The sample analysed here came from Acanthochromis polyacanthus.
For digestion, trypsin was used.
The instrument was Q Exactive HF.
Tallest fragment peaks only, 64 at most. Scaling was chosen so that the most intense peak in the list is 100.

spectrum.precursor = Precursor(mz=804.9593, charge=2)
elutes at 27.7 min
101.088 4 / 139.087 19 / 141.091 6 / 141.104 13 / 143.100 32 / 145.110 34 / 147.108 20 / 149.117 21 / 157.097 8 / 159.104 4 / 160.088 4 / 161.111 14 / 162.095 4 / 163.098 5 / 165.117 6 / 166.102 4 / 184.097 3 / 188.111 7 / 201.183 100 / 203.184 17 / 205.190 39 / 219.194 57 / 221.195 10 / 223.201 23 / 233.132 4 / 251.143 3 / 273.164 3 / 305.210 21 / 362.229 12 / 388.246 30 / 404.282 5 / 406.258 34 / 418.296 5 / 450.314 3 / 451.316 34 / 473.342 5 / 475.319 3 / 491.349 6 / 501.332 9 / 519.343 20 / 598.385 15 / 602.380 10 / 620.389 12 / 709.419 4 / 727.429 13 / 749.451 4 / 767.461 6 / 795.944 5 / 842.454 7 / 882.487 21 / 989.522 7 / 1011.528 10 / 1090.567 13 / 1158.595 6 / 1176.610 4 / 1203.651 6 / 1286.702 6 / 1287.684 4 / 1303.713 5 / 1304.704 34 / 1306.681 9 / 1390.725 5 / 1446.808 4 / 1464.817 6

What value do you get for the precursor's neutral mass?
1607.904 Da, calculated as (m/z − 1.00728) × 2.

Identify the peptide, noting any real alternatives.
{"(itraq8)-TITFDEFK(itraq8)": "high"}

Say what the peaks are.
305.21 is cleaved tag; 406.26 is b1+; 451.32 is y1+; 491.35 is a2+; 501.33 is b2-H2O+; 519.34 is b2+; 598.39 is y2+; 602.38 is b3-H2O+; 620.39 is b3+; 709.42 is y3-H2O+; 727.43 is y3+; 749.45 is b4-H2O+; 767.46 is b4+; 795.94 is p-H2O++; 842.45 is y4+; 882.49 is b5+; 989.52 is y5+; 1011.53 is b6+; 1090.57 is y6+; 1158.60 is b7+; 1203.65 is y7+

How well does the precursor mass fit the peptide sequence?
The deviation from the calculated m/z of 804.9583 is +1.3 ppm.

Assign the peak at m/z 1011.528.
The identity of the m/z 1011.528 peak is b6+: the first 6 residues (TITFDE), charge 1+.

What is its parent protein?
Tubulin polymerization promoting protein (A0A3Q1HL44), residues 152 to 159.

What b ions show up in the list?
b1, b2, b3, b4, b5, b6 and b7.